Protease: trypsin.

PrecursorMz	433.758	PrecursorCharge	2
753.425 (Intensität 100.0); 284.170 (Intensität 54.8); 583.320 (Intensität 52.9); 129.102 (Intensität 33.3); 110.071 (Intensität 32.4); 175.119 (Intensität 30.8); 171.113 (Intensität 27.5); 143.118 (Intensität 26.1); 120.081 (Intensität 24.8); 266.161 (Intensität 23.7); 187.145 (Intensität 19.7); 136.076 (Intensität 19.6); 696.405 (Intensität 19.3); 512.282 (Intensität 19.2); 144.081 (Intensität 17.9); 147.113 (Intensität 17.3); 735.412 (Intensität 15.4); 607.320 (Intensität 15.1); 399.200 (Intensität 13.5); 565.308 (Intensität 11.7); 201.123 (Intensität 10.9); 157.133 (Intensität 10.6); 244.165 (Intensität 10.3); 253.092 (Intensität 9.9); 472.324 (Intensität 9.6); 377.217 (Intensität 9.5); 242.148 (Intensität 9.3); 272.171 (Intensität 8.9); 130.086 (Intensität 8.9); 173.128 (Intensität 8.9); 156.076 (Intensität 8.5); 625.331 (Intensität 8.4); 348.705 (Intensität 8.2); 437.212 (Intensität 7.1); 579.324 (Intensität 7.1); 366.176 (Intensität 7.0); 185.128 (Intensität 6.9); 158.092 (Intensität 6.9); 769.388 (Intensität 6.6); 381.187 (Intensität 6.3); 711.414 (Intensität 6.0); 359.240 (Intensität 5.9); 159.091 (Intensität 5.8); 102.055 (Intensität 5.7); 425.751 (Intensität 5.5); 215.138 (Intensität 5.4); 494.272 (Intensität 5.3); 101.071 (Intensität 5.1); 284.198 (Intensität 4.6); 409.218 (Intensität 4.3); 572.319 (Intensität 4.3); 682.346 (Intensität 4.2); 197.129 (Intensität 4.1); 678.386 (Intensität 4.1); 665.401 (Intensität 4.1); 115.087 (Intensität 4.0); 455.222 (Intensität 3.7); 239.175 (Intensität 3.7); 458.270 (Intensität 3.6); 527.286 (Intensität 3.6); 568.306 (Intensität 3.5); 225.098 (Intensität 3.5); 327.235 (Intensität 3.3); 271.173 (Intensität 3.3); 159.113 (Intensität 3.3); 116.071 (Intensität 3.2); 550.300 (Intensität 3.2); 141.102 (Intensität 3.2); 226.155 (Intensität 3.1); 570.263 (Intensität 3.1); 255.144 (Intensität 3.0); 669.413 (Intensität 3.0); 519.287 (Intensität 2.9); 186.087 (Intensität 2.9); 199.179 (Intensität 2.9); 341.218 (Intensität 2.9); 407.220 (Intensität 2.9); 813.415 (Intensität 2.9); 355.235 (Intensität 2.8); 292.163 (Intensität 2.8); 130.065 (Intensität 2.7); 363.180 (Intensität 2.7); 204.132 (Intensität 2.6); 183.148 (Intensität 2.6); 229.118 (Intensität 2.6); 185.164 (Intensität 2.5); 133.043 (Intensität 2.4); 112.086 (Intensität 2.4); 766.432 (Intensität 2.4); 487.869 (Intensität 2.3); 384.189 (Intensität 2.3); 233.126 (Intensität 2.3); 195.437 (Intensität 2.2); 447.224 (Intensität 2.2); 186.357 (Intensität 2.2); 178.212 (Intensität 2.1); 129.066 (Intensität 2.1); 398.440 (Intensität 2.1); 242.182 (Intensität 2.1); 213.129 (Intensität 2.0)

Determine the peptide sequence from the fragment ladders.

The precursor sits at m/z 433.758 with charge 2+, so the neutral mass is 865.501 Da.

With water plus a proton (19.018) as the starting point, the y ladder from the C-terminus reads:
y1 147.113: +128.095 = K
y2 284.170: +137.057 = H
y3 399.200: +115.030 = D
y4 512.282: +113.082 = L/I
y5 583.320: +71.038 = A
y6 696.405: +113.085 = L/I
y7 753.425: +57.020 = G
From the final y ion to the full peptide (MH+): 113.08 = L/I

b ions read from the N-terminal end; the starting point is a proton (1.007):
b2 171.113: +170.106 = a gap that may be A + V, or G + L/I (this step gives no order)
b3 284.198: +113.085 = L/I
b4 355.235: +71.037 = A

The matched peptide is IGLALDHK, calculated mass 865.502 Da. These steps cannot tell L from I.

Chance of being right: 99%
Identified fragments:
  110.071 immonium H
  129.102 y1-H2O
  130.086 y1-NH3
  143.118 a2
  147.113 y1
  157.133 internal-LA-CO
  171.113 b2
  185.128 internal-LA
  201.123 internal-LD-CO
  225.098 internal-DH-CO
  229.118 internal-LD
  242.148 internal-GLA
  253.092 internal-DH
  266.161 y2-H2O
  284.170 y2
  284.198 b3
  292.163 y5^2+
  348.705 y6^2+
  355.235 b4
  366.176 internal-LDH
  377.217 y7^2+
  381.187 y3-H2O
  399.200 y3
  437.212 internal-ALDH
  494.272 y4-H2O
  512.282 y4
  565.308 y5-H2O
  583.320 y5
  678.386 y6-H2O
  696.405 y6
  735.412 y7-H2O
  753.425 y7